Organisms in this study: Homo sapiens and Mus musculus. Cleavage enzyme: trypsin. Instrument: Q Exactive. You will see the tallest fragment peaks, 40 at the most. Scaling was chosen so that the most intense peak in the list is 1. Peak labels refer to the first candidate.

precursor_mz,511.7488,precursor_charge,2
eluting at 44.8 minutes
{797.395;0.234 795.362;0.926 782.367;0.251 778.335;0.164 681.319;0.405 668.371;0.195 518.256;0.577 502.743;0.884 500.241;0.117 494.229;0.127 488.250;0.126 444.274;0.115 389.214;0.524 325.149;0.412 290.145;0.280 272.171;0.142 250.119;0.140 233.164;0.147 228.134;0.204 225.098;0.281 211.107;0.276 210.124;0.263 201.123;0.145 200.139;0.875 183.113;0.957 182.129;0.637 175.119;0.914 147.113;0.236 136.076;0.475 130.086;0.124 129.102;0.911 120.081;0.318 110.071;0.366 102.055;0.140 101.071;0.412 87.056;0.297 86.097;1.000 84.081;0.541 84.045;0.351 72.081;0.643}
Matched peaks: 175.119 y1, 290.145 y2, 389.214 y3, 518.256 y4, 681.319 y5, 795.362 y6, 228.134 b2, 500.241 y4-H2O, 778.335 y6-NH3, 210.124 b2-H2O, 211.107 b2-NH3, 325.149 b3-NH3, 101.071 a1, 200.139 a2, 502.743 prec-H2O^2, 72.081 imm(V), 84.045 imm(E-H2O), 87.056 imm(N), 102.055 imm(E), 136.076 imm(Y)
Candidates, best first: {"QVNYEVDR": 0.99}
Modified residues: none
Elemental formula: C43H67N13O16
Calculated mass: 1021.4829 Da
Error: +0.2 ppm
Source protein: Acetyl-CoA carboxylase 1 (ACACA, Q13085)
Taxon: Homo sapiens
Observed mass: 1021.483 Da
Residues the ladder does not order: Q1-V2